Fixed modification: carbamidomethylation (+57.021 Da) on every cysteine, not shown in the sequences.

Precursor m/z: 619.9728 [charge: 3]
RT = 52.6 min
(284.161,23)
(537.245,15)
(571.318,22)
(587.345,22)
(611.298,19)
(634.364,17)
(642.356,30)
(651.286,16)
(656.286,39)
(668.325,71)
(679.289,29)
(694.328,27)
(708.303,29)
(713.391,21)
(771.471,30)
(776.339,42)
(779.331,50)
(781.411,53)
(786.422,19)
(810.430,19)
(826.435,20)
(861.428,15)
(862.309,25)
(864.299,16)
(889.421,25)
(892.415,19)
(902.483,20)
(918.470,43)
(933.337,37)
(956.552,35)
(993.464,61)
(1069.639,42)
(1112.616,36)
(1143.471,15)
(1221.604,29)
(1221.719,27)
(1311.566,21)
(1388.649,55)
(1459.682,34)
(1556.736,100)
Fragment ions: 284.16: b3-H2O, 611.30: y5, 668.33: y6, 781.41: y7, 918.47: y8, 1388.65: y12, 1459.68: y13, 1556.74: y14
Ranked matches:
- TTVPAYGSYHLGSYDVK, 0.90
Modifications: none | Calculated monoisotopic mass: 1856.8945 Da | Matched intensity: 31% | Cleavages seen: 7 of 16 | Protein match: Fibulin-1 (fbln1, A0A8D0D4E3) | Location: 604-620 | Neutral mass: 1856.897 Da | Residues the ladder does not order: T1-V3, Y6-Y9, S13-K17

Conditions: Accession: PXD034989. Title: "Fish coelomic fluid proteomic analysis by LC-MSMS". Cleaved with trypsin. The instrument in this experiment was timsTOF Pro.